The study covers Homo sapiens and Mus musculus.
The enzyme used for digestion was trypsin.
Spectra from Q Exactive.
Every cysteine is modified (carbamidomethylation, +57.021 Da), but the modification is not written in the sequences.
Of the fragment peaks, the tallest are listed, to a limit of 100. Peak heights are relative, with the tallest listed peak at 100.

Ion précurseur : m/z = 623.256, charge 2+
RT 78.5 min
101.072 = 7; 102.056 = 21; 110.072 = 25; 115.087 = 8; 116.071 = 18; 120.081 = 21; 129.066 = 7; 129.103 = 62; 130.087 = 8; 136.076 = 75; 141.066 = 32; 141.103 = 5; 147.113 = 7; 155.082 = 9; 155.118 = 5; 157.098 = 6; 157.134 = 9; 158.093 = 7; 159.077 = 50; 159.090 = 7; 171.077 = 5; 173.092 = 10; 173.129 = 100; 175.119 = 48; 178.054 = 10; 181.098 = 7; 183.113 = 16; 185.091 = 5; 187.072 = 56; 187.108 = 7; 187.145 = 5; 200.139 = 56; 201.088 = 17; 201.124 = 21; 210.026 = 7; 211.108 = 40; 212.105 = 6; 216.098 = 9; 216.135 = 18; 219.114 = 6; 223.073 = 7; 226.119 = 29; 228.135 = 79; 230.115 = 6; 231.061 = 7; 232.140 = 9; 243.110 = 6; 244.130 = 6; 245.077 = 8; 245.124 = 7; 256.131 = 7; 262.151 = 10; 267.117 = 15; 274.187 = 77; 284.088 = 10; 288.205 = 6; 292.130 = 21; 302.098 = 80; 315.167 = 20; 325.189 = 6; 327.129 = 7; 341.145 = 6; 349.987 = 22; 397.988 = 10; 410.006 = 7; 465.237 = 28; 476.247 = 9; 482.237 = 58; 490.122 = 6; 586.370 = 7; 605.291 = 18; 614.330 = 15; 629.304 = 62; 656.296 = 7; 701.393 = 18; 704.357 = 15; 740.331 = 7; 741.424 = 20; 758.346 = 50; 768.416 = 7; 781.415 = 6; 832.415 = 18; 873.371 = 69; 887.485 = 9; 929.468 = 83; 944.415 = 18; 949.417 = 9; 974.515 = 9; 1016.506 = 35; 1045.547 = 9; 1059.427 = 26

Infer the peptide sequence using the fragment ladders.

Neutral precursor mass: 1244.497 Da, from m/z 623.256 at charge 2+.

Reading from the C-terminal end, the y series starts at water plus a proton (19.018):
y1 175.119: +156.101 = R
y2 262.151: +87.032 = S
y4 482.237: +220.086 = a mass that would fit G + Y
y5 629.304: +147.067 = F
y6 758.346: +129.042 = E
y7 873.371: +115.025 = D
y8 944.415: +71.044 = A
y9 1059.427: +115.012 = D
Delta (MH+ - last y): 186.08 = a mass that would fit W, or A + D, or E + G

b-ion ladder, read starting at the N-terminus, from a single proton (1.007):
b(n) 187.072: +186.065 = a mass that would fit W, or A + D, or E + G
b(n) 302.098: +115.026 = D

Putting the steps together: <gap 186.065>DADEF<gap 220.086>SR. This is not a full sequence.

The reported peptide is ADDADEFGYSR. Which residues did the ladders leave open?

- AD: calculated 186.064, observed 186.065
- GY: calculated 220.085, observed 220.086
The whole peptide comes to 1244.495 Da, against 1244.497 measured.

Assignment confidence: secure
Identified fragments: immonium E at 102.056 | immonium F at 120.081 | immonium Y at 136.076 | y1-NH3 at 158.093 | a2 at 159.077 | y1 at 175.119 | b2 at 187.072 | y2-NH3 at 245.124 | y2 at 262.151 | b3-H2O at 284.088 | b3 at 302.098 | y4 at 482.237 | y5 at 629.304 | y6-H2O at 740.331 | y6 at 758.346 | y7 at 873.371 | y8 at 944.415 | y9 at 1059.427